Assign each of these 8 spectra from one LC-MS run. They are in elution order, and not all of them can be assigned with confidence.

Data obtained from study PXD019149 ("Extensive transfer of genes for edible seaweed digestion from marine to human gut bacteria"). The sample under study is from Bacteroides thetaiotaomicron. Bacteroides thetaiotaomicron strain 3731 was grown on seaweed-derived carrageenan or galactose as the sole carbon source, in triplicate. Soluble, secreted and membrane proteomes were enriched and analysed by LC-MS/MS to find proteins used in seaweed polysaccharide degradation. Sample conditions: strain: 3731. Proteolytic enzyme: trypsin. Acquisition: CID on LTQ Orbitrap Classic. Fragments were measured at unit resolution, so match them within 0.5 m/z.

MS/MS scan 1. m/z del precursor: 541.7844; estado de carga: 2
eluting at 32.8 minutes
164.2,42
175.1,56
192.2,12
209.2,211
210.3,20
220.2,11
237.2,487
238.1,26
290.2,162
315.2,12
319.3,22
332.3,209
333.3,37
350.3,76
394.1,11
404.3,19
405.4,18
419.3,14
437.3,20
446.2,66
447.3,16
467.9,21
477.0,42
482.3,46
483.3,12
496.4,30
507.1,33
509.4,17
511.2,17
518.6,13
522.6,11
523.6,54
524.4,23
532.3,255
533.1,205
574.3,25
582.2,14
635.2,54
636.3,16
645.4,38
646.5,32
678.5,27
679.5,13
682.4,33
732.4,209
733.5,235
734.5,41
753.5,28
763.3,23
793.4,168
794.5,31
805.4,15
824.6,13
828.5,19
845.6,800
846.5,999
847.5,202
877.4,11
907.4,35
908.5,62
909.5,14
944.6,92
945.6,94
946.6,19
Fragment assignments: 175.1: y1 +R, 290.2: y2 +D, 733.5: y6, 846.5: y7 +I, 945.6: y8 +V, 237.2: b2 +HV, 350.3: b3 +I, 678.5: b6 +SLQ, 793.4: b7 +N(deam), 908.5: b8 +D, 332.3: b3-18, 532.3: b5-18, 209.2: a2, 679.5: b6 iso1, 734.5: y6 iso1, 794.5: b7 iso1, 847.5: y7 iso1, 909.5: b8 iso1, 946.6: y8 iso1
Best match: HVISLQN(deam)DR
Match confidence: 95%
Mods: deamidation on N7
Share of listed intensity explained: 59%
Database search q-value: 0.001
Measured neutral mass: 1081.554 Da

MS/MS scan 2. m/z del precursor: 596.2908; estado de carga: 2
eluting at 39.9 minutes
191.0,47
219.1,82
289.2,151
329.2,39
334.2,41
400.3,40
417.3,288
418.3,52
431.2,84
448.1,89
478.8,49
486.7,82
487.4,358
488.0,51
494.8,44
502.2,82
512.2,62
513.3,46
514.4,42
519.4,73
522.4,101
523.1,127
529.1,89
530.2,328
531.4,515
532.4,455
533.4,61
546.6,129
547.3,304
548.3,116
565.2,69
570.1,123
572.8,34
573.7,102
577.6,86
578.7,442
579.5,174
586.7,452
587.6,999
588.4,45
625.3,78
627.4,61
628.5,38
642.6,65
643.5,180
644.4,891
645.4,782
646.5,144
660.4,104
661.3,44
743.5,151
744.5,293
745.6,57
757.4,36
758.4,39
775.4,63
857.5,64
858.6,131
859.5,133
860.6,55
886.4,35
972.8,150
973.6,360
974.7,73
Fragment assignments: 417.3: y3 +NKR, 645.4: y5 +LN(deam), 744.5: y6 +V, 858.6: y7 +N, 973.6: y8 +D, 487.4: y8^2, 219.1: b2 +MS, 334.2: b3 +D, 448.1: b4 +N, 547.3: b5 +V, 660.4: b6 +L, 775.4: b7 +N(deam), 400.3: y3-17, 627.4: y5-18, 431.2: b4-17, 530.2: b5-17, 757.4: b7-18, 758.4: b7-17, 519.4: a5, 587.6: parent-18^2, 418.3: y3 iso1, 548.3: b5 iso1, 646.5: y5 iso1, 661.3: b6 iso1, 745.6: y6 iso1, 974.7: y8 iso1
Best match: MSDNVLN(deam)NKR
Match confidence: 70%
Measured neutral mass: 1190.567 Da

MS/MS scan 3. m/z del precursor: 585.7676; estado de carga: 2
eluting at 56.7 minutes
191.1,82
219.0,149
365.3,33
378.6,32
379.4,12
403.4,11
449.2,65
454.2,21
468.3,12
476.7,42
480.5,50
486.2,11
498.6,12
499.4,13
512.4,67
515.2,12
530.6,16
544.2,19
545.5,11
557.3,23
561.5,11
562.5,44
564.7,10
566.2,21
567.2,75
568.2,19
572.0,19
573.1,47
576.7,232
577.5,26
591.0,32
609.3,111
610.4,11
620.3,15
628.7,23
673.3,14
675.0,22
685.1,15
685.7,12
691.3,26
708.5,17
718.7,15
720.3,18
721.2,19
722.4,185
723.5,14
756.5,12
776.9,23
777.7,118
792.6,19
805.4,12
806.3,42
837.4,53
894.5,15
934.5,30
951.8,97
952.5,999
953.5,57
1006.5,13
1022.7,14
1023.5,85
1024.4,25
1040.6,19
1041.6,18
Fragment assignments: 365.3: y3 +FAK, 480.5: y4 +D, 609.3: y5 +E, 722.4: y6 +L, 837.4: y7 +D, 952.5: y8 +N(deam), 476.7: y8^2, 1023.5: y9 +A, 512.4: y9^2, 219.0: b2 +FA, 449.2: b4 +N(deam)D, 691.3: b6 +LE, 806.3: b7 +D, 934.5: y8-18, 191.1: a2, 576.7: parent-18^2, 610.4: y5 iso1, 723.5: y6 iso1
Best match: FAN(deam)DLEDFAK
Match confidence: 99%
Mods: deamidation on N3
Share of listed intensity explained: 67%
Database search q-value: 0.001
Measured neutral mass: 1169.521 Da

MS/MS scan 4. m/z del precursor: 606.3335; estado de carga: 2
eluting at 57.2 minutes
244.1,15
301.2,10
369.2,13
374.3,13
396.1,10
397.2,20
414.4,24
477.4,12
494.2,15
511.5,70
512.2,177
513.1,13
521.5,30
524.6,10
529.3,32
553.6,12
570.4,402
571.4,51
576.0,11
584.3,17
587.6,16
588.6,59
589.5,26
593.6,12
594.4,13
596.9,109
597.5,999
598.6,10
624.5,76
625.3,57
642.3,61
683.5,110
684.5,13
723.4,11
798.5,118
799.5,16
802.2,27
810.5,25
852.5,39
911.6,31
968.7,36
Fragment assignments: 374.3: y3 +NLK, 570.4: y5 +PV, 683.5: y6 +I, 798.5: y7 +D, 911.6: y8 +L, 968.7: y9 +G, 414.4: b4, 529.3: b5 +D, 642.3: b6 +I, 512.2: b5-17, 624.5: b6-18, 810.5: a8, 597.5: parent-18^2, 513.1: b5-17 iso1, 571.4: y5 iso1, 684.5: y6 iso1, 799.5: y7 iso1
Best match: QN(deam)GLDIPVNLK
Match confidence: 98%
Mods: deamidation on N2
Share of listed intensity explained: 78%
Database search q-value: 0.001
Measured neutral mass: 1210.652 Da

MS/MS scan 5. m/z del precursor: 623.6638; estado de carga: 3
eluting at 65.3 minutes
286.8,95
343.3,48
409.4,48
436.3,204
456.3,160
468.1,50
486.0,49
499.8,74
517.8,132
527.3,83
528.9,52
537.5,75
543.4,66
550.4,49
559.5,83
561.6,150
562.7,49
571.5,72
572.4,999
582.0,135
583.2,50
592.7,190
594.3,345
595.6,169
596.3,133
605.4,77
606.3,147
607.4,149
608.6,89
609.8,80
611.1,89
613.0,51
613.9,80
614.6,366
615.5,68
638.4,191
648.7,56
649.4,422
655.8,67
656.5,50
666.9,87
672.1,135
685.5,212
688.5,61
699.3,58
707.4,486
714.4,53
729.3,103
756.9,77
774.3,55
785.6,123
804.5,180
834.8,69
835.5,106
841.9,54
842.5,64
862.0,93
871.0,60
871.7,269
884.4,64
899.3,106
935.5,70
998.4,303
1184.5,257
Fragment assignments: 572.4: y5, 286.8: y5^2, 685.5: y6 +I, 343.3: y6^2, 436.3: y7^2 +W, 486.0: y8^2 +V, 607.4: y11^2 +N(deam)GA, 672.1: y12^2 +E, 707.4: y13^2 +A, 756.9: y14^2 +V, 785.6: y15^2 +G, 841.9: y16^2 +I, 456.3: b5, 527.3: b6 +A, 656.5: b7 +E, 899.3: b10 +N(deam)GA, 998.4: b11 +V, 499.8: b11^2, 1184.5: b12 +W, 592.7: b12^2, 649.4: b13^2 +I, 862.0: b17^2, 638.4: b7-18
Best match: GEIGVAEN(deam)GAVWIPQTVK
Match confidence: 90%
Mods: deamidation on N8
Share of listed intensity explained: 53%
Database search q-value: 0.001
Measured neutral mass: 1867.970 Da

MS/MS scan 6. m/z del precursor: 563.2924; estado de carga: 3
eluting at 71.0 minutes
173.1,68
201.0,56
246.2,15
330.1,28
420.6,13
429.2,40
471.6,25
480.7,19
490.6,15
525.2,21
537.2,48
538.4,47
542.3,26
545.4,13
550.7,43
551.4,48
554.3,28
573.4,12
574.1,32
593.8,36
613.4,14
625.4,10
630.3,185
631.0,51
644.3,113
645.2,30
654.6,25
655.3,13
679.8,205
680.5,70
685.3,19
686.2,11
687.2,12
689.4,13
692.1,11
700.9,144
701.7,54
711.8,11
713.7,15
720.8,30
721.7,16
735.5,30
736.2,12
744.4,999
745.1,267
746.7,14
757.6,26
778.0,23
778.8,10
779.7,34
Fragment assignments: 630.3: y12^2, 679.8: y13^2 +V, 744.4: y14^2 +E, 201.0: b2 +SL, 330.1: b3 +E, 429.2: b4 +V, 542.3: b5 +I, 173.1: a2
Best match: SLEVIAN(deam)SLAGFNHSK
Match confidence: 85%
Mods: deamidation on N7
Share of listed intensity explained: 52%
Measured neutral mass: 1686.855 Da

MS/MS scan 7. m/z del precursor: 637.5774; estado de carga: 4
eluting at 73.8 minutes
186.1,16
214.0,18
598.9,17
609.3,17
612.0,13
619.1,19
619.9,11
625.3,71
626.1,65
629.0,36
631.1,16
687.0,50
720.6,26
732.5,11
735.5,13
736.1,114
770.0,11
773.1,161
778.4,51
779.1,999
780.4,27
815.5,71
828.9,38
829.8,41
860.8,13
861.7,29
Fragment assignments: 720.6: y12^2, 687.0: y18^3, 736.1: y19^3 +F, 779.1: y20^3 +E, 778.4: b7-17, 773.1: y20-18^3 or y20-17^3
Best match: NVEFFGTTLVN(deam)DKHVISLQNDR
Match confidence: 60%
Not ruled out: NVEFFGTTLVNDKHVISLQN(deam)DR, 10%
Too few site-determining ions to place the modification firmly.
Measured neutral mass: 2546.280 Da

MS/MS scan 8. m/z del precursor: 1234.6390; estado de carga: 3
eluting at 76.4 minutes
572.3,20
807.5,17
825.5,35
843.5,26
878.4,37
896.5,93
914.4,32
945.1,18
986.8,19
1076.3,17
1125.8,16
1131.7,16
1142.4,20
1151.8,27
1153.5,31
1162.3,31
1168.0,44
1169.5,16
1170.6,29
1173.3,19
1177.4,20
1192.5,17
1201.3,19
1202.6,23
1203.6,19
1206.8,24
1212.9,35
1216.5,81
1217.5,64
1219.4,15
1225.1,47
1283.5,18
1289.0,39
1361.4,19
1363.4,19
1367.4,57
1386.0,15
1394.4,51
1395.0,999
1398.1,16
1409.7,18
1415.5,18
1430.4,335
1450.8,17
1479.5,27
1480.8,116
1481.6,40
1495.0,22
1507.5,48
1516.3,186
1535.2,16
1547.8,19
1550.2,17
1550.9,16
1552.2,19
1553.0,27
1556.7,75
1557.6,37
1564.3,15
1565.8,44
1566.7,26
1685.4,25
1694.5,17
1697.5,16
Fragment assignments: 1395.0: y25^2, 1430.4: y26^2 +A, 1480.8: y27^2 +T, 1516.3: y28^2 +A, 1565.8: y29^2 +V, 843.5: b8, 914.4: b9 +A, 1216.5: y21-17^2, 825.5: b8-18, 896.5: b9-18, 1685.4: b31-18^2
Best match: TVEEIVATAPDGAIFNNAGQVLNHNLYFLQFAPK
Match confidence: 90%
Mods: none
Share of listed intensity explained: 59%
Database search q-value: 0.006
Measured neutral mass: 3700.895 Da